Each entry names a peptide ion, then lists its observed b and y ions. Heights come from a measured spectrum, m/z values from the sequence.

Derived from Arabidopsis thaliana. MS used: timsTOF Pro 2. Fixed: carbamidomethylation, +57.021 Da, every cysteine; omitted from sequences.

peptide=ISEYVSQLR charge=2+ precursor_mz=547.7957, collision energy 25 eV
330.166: 72 (b3)
503.294: 999 (y4)
602.362: 790 (y5)
765.425: 483 (y6)
894.468: 942 (y7)
920.472: 379 (b8)
981.500: 798 (y8)

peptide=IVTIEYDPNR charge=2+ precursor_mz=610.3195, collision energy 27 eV
213.160: 248 (b2)
314.207: 326 (b3)
386.215: 289 (y3)
501.242: 333 (y4)
556.334: 187 (b5)
664.305: 999 (y5)
719.397: 330 (b6)
793.348: 839 (y6)
906.432: 500 (y7)
1007.479: 523 (y8)
1106.548: 245 (y9)

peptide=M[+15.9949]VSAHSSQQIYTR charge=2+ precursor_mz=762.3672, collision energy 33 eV
276.167: 999 (y2)
439.230: 920 (y3)
542.239: 229 (b5)
552.314: 679 (y4)
680.373: 790 (y5)
808.431: 960 (y6)
844.362: 561 (b8)
895.463: 65 (y7)
972.420: 431 (b9)
982.495: 353 (y8)
1277.623: 568 (y11)

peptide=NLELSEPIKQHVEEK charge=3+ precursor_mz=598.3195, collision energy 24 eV
357.177: 438 (b3)
554.311: 631 (y9++)
662.349: 999 (y11++)
718.891: 405 (y12++)
759.402: 117 (b13++)
769.384: 368 (y6)
783.388: 627 (b7)
783.412: 514 (y13++)
1107.616: 211 (y9)

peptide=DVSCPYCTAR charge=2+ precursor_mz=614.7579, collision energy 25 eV
462.165: 873 (b4)
507.234: 722 (y4)
670.298: 386 (y5)
767.350: 999 (y6)
927.381: 395 (y7)
1014.413: 193 (y8)

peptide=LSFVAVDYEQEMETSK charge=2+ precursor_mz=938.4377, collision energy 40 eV
348.192: 915 (b3)
447.260: 69 (b4)
464.235: 999 (y4)
518.297: 351 (b5)
595.276: 785 (y5)
724.318: 381 (y6)
732.393: 801 (b7)
852.377: 747 (y7)
981.419: 602 (y8)
1259.510: 701 (y10)
1358.578: 450 (y11)
1429.615: 198 (y12)

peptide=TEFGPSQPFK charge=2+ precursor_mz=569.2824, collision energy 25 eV
231.098: 697 (b2)
294.181: 718 (y2)
391.234: 756 (y3)
606.325: 302 (y5)
619.272: 567 (b6)
703.377: 378 (y6)
760.399: 999 (y7)
907.467: 772 (y8)

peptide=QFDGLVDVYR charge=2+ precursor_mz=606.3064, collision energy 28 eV
437.251: 999 (y3)
552.278: 393 (y4)
651.346: 188 (y5)
821.452: 393 (y7)
936.479: 982 (y8)
1083.547: 532 (y9)

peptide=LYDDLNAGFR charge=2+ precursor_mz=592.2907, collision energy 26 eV
322.187: 565 (y2)
392.182: 593 (b3)
450.246: 717 (y4)
507.209: 999 (b4)
564.289: 696 (y5)
677.373: 413 (y6)
907.427: 751 (y8)
1070.490: 627 (y9)

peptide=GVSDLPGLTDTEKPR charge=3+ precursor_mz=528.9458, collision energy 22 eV
359.156: 390 (b4)
400.267: 553 (y3)
472.240: 583 (b5)
508.772: 167 (y9++)
557.299: 999 (y10++)
613.841: 806 (y11++)
630.357: 127 (y5)
671.354: 684 (y12++)
705.859: 583 (b14++)
714.870: 999 (y13++)
745.384: 264 (y6)
846.432: 649 (y7)
1113.590: 497 (y10)